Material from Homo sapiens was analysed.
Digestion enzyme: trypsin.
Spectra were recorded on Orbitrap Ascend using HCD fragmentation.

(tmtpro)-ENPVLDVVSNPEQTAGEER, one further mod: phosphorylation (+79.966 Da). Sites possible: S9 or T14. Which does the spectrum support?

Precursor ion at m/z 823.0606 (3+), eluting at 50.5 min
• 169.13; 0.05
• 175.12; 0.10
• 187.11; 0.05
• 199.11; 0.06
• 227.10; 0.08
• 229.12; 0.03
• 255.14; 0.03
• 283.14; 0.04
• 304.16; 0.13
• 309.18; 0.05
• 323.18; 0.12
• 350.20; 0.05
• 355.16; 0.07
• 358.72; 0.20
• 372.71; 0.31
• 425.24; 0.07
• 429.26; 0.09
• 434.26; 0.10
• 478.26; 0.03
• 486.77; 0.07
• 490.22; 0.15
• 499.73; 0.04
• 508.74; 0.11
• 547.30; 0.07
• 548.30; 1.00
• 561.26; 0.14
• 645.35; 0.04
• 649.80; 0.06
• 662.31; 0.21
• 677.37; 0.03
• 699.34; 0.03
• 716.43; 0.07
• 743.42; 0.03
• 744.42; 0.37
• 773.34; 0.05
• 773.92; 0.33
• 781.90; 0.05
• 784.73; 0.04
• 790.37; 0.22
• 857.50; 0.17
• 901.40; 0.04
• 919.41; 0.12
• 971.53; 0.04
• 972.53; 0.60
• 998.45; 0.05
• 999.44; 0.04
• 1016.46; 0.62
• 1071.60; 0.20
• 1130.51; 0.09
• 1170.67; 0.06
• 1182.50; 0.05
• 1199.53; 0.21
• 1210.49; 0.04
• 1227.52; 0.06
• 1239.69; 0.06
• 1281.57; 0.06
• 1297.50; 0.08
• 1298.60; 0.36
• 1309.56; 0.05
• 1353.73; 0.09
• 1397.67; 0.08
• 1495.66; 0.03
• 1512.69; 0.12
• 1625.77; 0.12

Ion evidence (y6 at 662.31, y7 at 790.37 and y9 at 1016.46) fits S9, not T14. Site: S9. Peptide: (tmtpro)-ENPVLDVVS(ph)NPEQTAGEER.

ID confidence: 0.99
Labelled peaks: 175.12 is y1 | 304.16 is y2 | 490.22 is y4 | 561.26 is y5 | 662.31 is y6 | 790.37 is y7 | 919.41 is y8 | 1016.46 is y9 | 508.74 is y9²⁺ | 1130.51 is y10 | 1297.50 is y11 | 434.26 is b1 | 548.30 is b2 | 645.35 is b3 | 744.42 is b4 | 857.50 is b5 | 972.53 is b6 | 1071.60 is b7 | 1170.67 is b8 | 773.34 is y7-NH3 | 901.40 is y8-H2O | 998.45 is y9-H2O | 999.44 is y9-NH3 | 499.73 is y9-H2O²⁺ | 1199.53 is y11-H3PO4 | 1298.60 is y12-H3PO4 | 649.80 is y12-H3PO4²⁺ | 1397.67 is y13-H3PO4 | 699.34 is y13-H3PO4²⁺ | 1512.69 is y14-H3PO4 | 1625.77 is y15-H3PO4 | 1239.69 is b9-H3PO4 | 1353.73 is b10-H3PO4 | 716.43 is a4 | 199.11 is internal PE-CO | 227.10 is internal PE | 229.12 is internal LD | 355.16 is internal PEQ | 425.24 is internal PVLD